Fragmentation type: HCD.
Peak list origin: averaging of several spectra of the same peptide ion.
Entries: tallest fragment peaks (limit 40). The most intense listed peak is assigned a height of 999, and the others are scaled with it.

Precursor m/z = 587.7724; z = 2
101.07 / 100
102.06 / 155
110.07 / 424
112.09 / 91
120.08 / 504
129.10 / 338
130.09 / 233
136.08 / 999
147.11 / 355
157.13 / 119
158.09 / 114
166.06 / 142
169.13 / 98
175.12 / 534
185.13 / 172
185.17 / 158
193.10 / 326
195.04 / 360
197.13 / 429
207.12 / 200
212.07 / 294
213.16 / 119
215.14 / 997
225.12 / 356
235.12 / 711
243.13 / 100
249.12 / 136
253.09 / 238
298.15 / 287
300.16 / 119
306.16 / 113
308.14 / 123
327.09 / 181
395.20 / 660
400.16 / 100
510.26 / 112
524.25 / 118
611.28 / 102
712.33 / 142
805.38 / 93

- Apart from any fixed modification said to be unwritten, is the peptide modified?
  No modifications to list.

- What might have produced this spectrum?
  ELGYTSEPHAA (99%)

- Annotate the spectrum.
  immonium Y = 136.08; a(2) = 215.14; int(PH) = 235.12; y(4) = 395.20; immonium H = 110.07; b(2)-H2O = 225.12; y(3) = 298.15; int(PH-CO) = 207.12; a(1) = 102.06; y(7) = 712.33; b(3) = 300.16; y(5) = 524.25; int(PHA) = 306.16; y(6) = 611.28; b(2) = 243.13